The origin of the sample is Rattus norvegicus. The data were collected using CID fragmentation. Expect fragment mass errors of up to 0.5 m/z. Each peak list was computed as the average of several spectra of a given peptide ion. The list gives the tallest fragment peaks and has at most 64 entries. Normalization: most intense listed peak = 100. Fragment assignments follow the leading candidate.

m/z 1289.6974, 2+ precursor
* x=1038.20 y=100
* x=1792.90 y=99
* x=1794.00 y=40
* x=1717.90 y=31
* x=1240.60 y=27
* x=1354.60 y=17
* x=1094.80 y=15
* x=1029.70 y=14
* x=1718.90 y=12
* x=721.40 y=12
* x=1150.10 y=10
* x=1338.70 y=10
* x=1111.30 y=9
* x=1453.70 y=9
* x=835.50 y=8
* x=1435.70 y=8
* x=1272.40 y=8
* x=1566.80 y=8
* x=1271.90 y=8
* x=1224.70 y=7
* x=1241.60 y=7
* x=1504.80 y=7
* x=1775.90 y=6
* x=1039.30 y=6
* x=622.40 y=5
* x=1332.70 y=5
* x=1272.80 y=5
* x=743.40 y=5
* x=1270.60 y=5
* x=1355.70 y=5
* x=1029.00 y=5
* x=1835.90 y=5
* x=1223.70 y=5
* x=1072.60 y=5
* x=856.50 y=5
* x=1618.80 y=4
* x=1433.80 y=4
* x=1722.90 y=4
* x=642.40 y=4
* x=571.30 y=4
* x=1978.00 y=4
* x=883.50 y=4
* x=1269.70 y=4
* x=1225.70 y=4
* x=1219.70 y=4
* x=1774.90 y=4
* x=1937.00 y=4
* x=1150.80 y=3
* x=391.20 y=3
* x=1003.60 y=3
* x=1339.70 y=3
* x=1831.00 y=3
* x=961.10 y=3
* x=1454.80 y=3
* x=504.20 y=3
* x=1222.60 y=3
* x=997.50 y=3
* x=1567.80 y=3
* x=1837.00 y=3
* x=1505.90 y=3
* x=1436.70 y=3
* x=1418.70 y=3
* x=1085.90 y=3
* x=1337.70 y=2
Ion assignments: b3 391.20, b4 504.20, y5 571.30, y6 642.40, y7 743.40, y8 856.50, b8 883.50, y18++ 961.10, y20++ 1038.20, y10 1072.60, y21++ 1094.80, b21++ 1111.30, y22-H2O++ or y22-NH3++ 1150.10, y12-H2O 1222.60, b11 1224.70, b11 13C 1225.70, y12 1240.60, y12 13C 1241.60, y13-NH3 1337.70, b12 1338.70, b12 13C 1339.70, y13 1354.60, y13 13C 1355.70, b13-NH3 1418.70, y14 1453.70, y14 13C 1454.80, y15 1566.80, y15 13C 1567.80, b16 1722.90, y17-H2O 1774.90, y17-NH3 1775.90, y17 1792.90, y17 13C 1794.00, b17 1835.90, b17 13C 1837.00, b18 1937.00, y19 1978.00
Suggested sequence: VYQIPGKPEIVNPASELTANVPNK, probability 0.99
Calculated monoisotopic mass: 2577.3803 Da; Protein match: Advanced glycosylation end product-specific receptor (Ager, Q63495); Taxon: Rattus norvegicus